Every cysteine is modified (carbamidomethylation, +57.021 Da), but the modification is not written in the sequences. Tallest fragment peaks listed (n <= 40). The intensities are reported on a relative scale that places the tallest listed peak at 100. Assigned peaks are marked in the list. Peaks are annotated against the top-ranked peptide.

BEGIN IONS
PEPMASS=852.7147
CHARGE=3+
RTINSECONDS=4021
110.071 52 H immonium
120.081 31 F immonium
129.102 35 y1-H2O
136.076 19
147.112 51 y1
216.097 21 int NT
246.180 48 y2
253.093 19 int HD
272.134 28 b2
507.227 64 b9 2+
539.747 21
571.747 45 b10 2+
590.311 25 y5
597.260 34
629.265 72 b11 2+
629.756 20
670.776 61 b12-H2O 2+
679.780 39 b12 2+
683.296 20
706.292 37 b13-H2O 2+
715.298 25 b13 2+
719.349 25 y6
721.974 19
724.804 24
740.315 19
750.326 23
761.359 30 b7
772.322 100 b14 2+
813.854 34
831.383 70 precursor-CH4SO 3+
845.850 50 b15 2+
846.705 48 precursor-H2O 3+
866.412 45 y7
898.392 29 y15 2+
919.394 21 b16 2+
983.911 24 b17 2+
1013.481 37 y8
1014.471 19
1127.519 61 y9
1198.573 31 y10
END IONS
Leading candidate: RDGLM(ox)ATHDEDTANFFENTEVK
Estimated confidence: 0.99
Theoretical neutral mass: 2555.1234 Da; Share of listed intensity explained: 83%; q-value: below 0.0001; Neutral mass: 2555.122 Da

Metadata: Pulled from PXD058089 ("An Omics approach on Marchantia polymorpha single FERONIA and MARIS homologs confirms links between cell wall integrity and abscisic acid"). The sample was taken from Marchantia polymorpha. Experimental condition: run type: fraction series; material: thallus with rhizoids; pooled conditions: Tak-1, Tak-2, Mpfer-1, Mpmri-1; extract: strong cation exchange fractionation; fraction: SCX fraction 8. The sample was digested using trypsin. Spectra from Q Exactive Plus, fragmentation method HCD.